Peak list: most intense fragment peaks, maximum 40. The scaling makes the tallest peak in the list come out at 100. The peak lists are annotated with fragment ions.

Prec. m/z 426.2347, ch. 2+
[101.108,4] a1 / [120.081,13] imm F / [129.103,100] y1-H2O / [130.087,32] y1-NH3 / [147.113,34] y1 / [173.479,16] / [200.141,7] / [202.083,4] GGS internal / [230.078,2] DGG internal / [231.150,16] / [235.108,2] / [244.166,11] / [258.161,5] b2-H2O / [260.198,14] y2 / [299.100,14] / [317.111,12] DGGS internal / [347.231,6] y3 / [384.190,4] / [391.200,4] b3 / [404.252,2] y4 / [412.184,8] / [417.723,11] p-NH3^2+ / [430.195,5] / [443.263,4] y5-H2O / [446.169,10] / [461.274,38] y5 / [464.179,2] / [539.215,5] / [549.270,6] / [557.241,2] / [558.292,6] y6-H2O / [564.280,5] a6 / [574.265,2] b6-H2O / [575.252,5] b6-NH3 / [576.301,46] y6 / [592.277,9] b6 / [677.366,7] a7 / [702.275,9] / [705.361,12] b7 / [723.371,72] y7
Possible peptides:
1. KFDGGSLK (0.99)
Modified residues: none | Cleavages seen: 7 of 7 | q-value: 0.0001 | Protein's organism: Nitratidesulfovibrio vulgaris | Residues whose order the peaks leave open: none

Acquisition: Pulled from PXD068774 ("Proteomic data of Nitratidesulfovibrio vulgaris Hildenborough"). Species of origin: Nitratidesulfovibrio vulgaris str. Hildenborough. Conditions of this sample: strain: Hildenborough DSM 644; material: whole cell pellet; treatment: no sulfamethoxazole; dose: 0 µM; medium: hydrogen, acetate, sulfate; time: day 31, late stationary phase; extract: tryptic digest of crude extract. Proteins were proteolysed with trypsin. Instrument: Orbitrap Fusion (fragmentation by HCD).